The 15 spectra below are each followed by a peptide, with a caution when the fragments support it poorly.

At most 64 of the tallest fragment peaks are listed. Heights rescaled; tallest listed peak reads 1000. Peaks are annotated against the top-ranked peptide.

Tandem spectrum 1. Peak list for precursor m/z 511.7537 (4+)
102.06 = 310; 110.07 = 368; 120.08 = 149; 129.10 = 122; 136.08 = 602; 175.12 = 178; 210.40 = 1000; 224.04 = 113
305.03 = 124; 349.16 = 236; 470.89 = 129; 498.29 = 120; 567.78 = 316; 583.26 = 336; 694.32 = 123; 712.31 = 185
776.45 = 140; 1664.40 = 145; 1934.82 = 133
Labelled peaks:
102.06	Imm-E
110.07	Imm-H
136.08	Imm-Y
175.12	y1
349.16	y2
567.78	b10^2
583.26	y4
694.32	y11-17^2
712.31	y5
Proposed sequence: LTGRDPEHIDVVEAYC[+71.0371]R, 90%
Protein: Aconitate hydratase A (citB, P09339) | Position in protein: 336-352 | Organism: Bacillus subtilis | Measured neutral mass: 2042.986 Da

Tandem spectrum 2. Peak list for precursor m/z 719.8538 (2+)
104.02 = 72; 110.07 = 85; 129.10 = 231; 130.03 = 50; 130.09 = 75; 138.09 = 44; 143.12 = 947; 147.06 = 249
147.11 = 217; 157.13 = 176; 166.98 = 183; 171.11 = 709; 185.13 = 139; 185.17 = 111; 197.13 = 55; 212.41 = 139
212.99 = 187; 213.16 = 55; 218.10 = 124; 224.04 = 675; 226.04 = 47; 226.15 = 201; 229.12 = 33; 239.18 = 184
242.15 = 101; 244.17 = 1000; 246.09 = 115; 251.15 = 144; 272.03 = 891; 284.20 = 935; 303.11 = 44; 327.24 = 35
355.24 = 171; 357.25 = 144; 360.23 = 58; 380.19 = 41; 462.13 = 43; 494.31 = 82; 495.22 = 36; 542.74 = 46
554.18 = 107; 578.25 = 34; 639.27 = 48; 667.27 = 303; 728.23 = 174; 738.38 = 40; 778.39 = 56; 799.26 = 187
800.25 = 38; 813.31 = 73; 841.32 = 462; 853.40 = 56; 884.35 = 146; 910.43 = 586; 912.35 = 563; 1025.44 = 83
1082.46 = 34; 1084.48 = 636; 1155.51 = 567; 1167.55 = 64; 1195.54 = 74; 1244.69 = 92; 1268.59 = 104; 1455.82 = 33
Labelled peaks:
110.07	Imm-H
129.10	y1-18
130.09	y1-17
143.12	a2
147.11	y1
157.13	IA-28 internal
171.11	b2
185.13	IA internal
218.10	AC[+71.0371]-28 internal
226.15	y2-18
244.17	y2
246.09	AC[+71.0371] internal
251.15	HL internal
284.20	b3
303.11	AC[+71.0371]G internal
327.24	a4
355.24	b4
357.25	y3
462.13	C[+71.0371]GDD internal
494.31	y4
495.22	DEHL internal
542.74	y9^2
578.25	y10^2
738.38	y6
853.40	y7
910.43	y8
1082.46	b10
1084.48	y9
1155.51	y10
1167.55	a11
1195.54	b11
1268.59	y11
Proposed sequence: GIIAC[+71.0371]GDDEHLPK, 90%
Protein: UDP-N-acetylmuramate--L-alanine ligase (murC, P40778) | Position in protein: 199-211 | Organism: Bacillus subtilis | Measured neutral mass: 1437.693 Da

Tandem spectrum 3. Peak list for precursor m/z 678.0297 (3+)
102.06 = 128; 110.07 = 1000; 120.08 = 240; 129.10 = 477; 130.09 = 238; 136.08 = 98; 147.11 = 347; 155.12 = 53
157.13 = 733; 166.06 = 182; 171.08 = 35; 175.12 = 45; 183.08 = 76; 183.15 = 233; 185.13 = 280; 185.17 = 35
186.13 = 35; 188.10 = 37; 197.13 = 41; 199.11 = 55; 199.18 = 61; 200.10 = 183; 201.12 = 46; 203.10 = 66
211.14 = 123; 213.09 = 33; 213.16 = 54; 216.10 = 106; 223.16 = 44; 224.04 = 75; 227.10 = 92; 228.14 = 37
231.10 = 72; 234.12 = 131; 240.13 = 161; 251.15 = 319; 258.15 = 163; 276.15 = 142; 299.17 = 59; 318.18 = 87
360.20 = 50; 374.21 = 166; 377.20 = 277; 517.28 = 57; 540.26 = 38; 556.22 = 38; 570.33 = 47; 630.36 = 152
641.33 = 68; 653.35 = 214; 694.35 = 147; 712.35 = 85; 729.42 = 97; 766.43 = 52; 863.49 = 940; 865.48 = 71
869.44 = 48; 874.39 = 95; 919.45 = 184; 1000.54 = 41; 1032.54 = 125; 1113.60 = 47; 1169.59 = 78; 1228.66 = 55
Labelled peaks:
102.06	Imm-E
110.07	Imm-H
120.08	Imm-F
129.10	y1-18
130.09	y1-17
136.08	Imm-Y
147.11	y1
157.13	a2
183.15	PI-28 internal
185.13	b2
188.10	NT-28 internal
203.10	TE-28 internal
211.14	PI internal
213.09	TE-18 internal
216.10	NT internal
223.16	IH-28 internal
228.14	LN internal
231.10	TE internal
251.15	IH internal
258.15	y2-18
276.15	y2
299.17	b3
374.21	PIY internal
377.20	y3
653.35	y5
766.43	y6
863.49	y7
919.45	b8
1000.54	y8
1032.54	b9
1169.59	b10
1228.66	y10
Proposed sequence: ALNTEKFDIHPIYITEK, 99%
Calculated mass: 2031.0677 Da | Bonds covered: 11 of 16 | Measured neutral mass: 2031.067 Da

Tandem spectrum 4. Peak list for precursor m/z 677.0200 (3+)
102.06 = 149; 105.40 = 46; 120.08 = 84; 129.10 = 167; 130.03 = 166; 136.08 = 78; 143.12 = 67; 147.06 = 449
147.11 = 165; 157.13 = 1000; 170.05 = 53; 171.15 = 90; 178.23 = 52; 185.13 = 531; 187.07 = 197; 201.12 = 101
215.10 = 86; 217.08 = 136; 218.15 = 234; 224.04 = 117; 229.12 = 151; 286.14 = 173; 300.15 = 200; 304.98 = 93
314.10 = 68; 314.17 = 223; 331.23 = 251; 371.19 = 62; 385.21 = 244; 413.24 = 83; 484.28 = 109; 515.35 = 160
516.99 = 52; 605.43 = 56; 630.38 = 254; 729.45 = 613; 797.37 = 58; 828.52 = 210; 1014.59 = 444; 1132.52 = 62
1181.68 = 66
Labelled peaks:
102.06	Imm-E
129.10	y1-18
147.11	y1
157.13	a2
185.13	b2
187.07	GE internal
201.12	y2-17
215.10	VD internal
218.15	y2
229.12	EV internal
286.14	AVD internal
300.15	EAV internal
314.17	b3
331.23	y3
385.21	b4
413.24	IEAV internal
484.28	b5
515.35	y5
630.38	y6
729.45	y7
828.52	y8
1014.59	y10
Proposed sequence: AIEAVDEC[+71.0371]LGEVVDAILAK, 90%
Protein: 2,3-bisphosphoglycerate-independent phosphoglycerate mutase (gpmI, P39773) | Position in protein: 417-435 | Organism: Bacillus subtilis | Measured neutral mass: 2028.038 Da

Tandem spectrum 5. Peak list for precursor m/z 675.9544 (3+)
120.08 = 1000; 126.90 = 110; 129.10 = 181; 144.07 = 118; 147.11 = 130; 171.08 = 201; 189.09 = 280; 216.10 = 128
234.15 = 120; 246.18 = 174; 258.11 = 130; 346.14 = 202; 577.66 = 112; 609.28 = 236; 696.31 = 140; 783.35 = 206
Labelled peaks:
120.08	Imm-F
129.10	y1-18
147.11	y1
189.09	a2
216.10	NT internal
234.15	y2
346.14	b3-18
609.28	y6
696.31	y7
783.35	y8
Proposed sequence: DTFNTSSTSNSTSSSSSNSK, 90%
Calculated mass: 2024.8407 Da | Bonds covered: 5 of 19 | Protein: Foldase protein PrsA (prsA, P24327) | Position in protein: 273-292 | Organism: Bacillus subtilis | Measured neutral mass: 2024.841 Da

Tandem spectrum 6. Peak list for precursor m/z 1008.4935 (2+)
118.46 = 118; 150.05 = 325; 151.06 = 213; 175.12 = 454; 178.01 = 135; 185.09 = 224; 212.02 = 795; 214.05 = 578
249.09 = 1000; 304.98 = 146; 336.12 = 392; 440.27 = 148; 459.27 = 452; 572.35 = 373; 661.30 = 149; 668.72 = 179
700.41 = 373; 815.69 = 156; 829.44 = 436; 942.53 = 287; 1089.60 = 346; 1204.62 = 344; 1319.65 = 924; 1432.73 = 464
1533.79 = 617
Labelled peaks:
175.12	y1
185.09	b2-64
249.09	b2
336.12	b3
459.27	y4
572.35	y5
700.41	y6
829.44	y7
942.53	y8
1089.60	y9
1204.62	y10
1319.65	y11
1432.73	y12
1533.79	y13
Proposed sequence: TM[Oxidation]SFTLDDFLEQLGQVR, 99%
Calculated mass: 2014.9670 Da | Bonds covered: 13 of 16 | Protein: Signal recognition particle protein (ffh, P37105) | Position in protein: 326-342 | Organism: Bacillus subtilis | Measured neutral mass: 2014.972 Da

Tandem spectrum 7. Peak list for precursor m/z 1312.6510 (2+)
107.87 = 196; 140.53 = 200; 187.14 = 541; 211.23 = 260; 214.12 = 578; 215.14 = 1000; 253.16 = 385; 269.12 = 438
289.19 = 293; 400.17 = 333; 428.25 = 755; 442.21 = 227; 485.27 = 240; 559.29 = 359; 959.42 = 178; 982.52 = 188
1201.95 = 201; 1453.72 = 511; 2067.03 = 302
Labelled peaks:
187.14	a2
214.12	VN internal
215.14	b2
269.12	PGN internal
289.19	y3
400.17	NMPG internal
428.25	b4
442.21	VNMP internal
559.29	b5
Proposed sequence: TLVNMPGNMLTATDLASYAEELAAK, 60% or none of these, 40%
Measured neutral mass: 2623.287 Da

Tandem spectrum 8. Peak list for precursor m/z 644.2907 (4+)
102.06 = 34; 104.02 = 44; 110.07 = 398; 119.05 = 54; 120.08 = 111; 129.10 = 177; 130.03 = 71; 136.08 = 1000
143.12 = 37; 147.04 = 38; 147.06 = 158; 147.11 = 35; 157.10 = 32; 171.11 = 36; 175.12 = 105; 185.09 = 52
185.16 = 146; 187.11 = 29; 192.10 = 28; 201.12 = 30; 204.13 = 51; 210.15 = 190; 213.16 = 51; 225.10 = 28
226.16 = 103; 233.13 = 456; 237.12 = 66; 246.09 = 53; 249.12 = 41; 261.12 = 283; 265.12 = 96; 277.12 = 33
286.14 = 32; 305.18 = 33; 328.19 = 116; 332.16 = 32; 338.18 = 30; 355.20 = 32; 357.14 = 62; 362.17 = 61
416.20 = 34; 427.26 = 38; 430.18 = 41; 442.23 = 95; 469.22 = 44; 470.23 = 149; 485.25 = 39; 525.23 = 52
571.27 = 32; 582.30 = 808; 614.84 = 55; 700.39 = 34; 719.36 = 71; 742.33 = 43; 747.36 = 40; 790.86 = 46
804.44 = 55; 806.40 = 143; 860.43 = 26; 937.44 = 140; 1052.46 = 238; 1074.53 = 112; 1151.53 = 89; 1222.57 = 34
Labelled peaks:
102.06	Imm-E
110.07	Imm-H
120.08	Imm-F
136.08	Imm-Y
143.12	AV-28 internal
157.10	PS-28 internal
171.11	AV internal
175.12	y1
185.09	PS internal
225.10	SH internal
226.16	PK internal
233.13	a2
237.12	YT-28 internal
246.09	C[+71.0371]A internal
261.12	b2
265.12	YT internal
286.14	AVD internal
338.18	y2
355.20	PKE internal
362.17	PYT internal
430.18	PSC[+71.0371]A internal
469.22	y7^2
470.23	PKED internal
485.25	y3
525.23	b4
582.30	y4
719.36	y5
742.33	y12^2
790.86	y13^2
806.40	y6
937.44	y7
1052.46	y8
1151.53	y9
1222.57	y10
Proposed sequence: YPYTPKEDPSC[+71.0371]AVDMSHPFYR, 90%
Protein: Putative formate dehydrogenase YrhE (yrhE, Q795Y4) | Position in protein: 127-147 | Organism: Bacillus subtilis | Measured neutral mass: 2573.134 Da

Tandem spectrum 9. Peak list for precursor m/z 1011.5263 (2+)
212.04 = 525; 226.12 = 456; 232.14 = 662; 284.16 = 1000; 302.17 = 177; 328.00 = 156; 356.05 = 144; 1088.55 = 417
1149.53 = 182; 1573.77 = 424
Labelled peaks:
226.12	PQ internal
232.14	y2
284.16	b3-18
302.17	b3
1088.55	y10
Proposed sequence: STIFPQFIGHTIAVYDGR, 60% or none of these, 40%
Measured neutral mass: 2021.038 Da

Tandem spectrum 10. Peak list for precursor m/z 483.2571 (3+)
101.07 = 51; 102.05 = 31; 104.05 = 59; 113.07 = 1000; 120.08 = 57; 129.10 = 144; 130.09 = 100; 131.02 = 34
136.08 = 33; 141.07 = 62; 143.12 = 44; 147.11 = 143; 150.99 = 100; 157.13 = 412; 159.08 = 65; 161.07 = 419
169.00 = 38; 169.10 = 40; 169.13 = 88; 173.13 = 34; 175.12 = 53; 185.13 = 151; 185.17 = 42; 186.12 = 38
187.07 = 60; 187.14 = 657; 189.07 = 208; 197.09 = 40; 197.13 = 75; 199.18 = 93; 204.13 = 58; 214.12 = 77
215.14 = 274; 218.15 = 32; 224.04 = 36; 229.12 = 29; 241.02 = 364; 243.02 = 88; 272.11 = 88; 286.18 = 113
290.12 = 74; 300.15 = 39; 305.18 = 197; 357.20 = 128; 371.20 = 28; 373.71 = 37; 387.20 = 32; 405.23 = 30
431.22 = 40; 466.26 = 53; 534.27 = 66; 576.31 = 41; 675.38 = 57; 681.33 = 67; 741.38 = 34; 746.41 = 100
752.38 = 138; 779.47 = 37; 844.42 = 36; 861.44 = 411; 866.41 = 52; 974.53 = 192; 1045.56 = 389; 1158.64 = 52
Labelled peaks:
104.05	Imm-M
129.10	y1-18
130.09	y1-17
147.11	y1
161.07	a2
186.12	y2-18
189.07	b2
204.13	y2
272.11	b3-18
286.18	TLA internal
290.12	b3
300.15	AID internal
305.18	y3
373.71	y7^2
431.22	y8^2
576.31	y5
675.38	y6
746.41	y7
844.42	y8-17
861.44	y8
974.53	y9
1045.56	y10
1158.64	y11
Proposed sequence: GMTLAIDAVRDTGK, 99%
Calculated mass: 1446.7501 Da | Bonds covered: 11 of 13 | Protein: Pyruvate carboxylase (pyc, Q9KWU4) | Position in protein: 656-669 | Organism: Bacillus subtilis | Measured neutral mass: 1446.749 Da

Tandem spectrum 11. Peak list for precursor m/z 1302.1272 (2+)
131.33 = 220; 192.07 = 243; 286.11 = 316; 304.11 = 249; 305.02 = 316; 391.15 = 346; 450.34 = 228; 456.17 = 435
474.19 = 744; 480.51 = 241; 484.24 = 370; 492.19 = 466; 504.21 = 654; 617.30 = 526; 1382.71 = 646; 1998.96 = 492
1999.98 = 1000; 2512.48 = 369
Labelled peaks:
304.11	TSD internal
391.15	b4
474.19	b5-18
484.24	y4
492.19	b5
1382.71	y12
1998.96	y17
1999.98	y17 M+1
Proposed sequence: STSDTIPYNEILNDNISLEHEAK, 60% or none of these, 40%
Measured neutral mass: 2602.240 Da

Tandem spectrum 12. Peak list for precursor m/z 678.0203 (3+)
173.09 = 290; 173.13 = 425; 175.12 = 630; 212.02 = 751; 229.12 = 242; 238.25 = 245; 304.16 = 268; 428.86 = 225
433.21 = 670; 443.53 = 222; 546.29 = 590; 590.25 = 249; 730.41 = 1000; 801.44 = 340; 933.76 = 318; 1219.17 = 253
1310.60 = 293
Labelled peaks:
173.09	TA internal
173.13	a2
175.12	y1
304.16	y2
433.21	y3
546.29	y4
730.41	y6
801.44	y7
Proposed sequence: LSDVDLLSSAETAALLEER, 90%
Calculated mass: 2031.0372 Da | Bonds covered: 6 of 18 | Protein: Surfactin synthase subunit 2 (srfAB, Q04747) | Position in protein: 1470-1488 | Organism: Bacillus subtilis | Measured neutral mass: 2031.039 Da

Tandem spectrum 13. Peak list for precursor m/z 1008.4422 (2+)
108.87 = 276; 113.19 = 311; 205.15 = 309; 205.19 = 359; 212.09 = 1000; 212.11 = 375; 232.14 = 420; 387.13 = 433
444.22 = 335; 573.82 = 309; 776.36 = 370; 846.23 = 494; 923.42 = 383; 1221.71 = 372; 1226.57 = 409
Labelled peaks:
232.14	y2
387.13	b3-17
444.22	y4
776.36	y8
923.42	y9
1226.57	y12
Proposed sequence: QQM[Oxidation]EEQGFVFSGTSPDGR, 90%
Calculated mass: 2014.8691 Da | Bonds covered: 5 of 17 | Protein: CTP synthase (pyrG, P13242) | Position in protein: 471-488 | Organism: Bacillus subtilis | Measured neutral mass: 2014.870 Da

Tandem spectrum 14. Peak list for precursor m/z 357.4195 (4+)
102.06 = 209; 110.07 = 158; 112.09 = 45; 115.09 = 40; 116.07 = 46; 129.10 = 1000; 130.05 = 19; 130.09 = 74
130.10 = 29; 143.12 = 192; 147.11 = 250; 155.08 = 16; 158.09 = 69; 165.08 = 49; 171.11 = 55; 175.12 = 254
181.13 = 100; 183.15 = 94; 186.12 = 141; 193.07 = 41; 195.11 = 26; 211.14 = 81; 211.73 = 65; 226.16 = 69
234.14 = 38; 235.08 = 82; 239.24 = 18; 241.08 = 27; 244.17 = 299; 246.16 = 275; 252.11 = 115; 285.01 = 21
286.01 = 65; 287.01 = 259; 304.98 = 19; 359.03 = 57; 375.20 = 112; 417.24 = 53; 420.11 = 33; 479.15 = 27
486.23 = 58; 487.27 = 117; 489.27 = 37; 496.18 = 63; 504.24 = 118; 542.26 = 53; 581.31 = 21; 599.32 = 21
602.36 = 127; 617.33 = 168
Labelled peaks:
102.06	Imm-E
110.07	Imm-H
112.09	Imm-R-17
158.09	y1-17
175.12	y1
235.08	b2-17
246.16	y2
252.11	b2
375.20	y3
479.15	b4-17
486.23	y4-18
496.18	b4
504.24	y4
599.32	y5-18
617.33	y5
Proposed sequence: NHEDEGKLEEAR, 99%
Calculated mass: 1425.6484 Da | Bonds covered: 7 of 11 | Protein: Serine hydroxymethyltransferase (glyA, P39148) | Position in protein: 386-397 | Organism: Bacillus subtilis | Measured neutral mass: 1425.649 Da

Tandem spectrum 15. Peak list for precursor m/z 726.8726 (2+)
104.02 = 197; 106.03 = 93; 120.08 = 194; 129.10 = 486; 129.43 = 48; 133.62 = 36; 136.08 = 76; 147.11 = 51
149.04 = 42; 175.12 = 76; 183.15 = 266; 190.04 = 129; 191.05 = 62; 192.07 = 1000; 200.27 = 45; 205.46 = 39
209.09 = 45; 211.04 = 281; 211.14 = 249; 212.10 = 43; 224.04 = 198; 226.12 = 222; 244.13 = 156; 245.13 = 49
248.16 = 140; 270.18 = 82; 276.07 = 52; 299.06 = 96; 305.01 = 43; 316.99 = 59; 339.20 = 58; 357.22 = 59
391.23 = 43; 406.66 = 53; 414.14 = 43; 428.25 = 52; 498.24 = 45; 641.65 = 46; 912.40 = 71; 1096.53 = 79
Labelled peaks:
120.08	Imm-F
129.10	y1-18
147.11	y1
226.12	b2-18
244.13	b2
248.16	y2
339.20	b3-18
357.22	b3
428.25	b4
912.40	y7
1096.53	y9
Proposed sequence: DKIALFC[+71.0371]DIDTK, 90%
Protein: CTP synthase (pyrG, P13242) | Position in protein: 223-234 | Organism: Bacillus subtilis | Measured neutral mass: 1451.731 Da

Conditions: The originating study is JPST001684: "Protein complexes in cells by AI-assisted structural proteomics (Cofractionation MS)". The sample originates from Bacillus subtilis subsp. subtilis str. 168. Proteolytic enzyme: trypsin. Acquisition instrument: Q Exactive.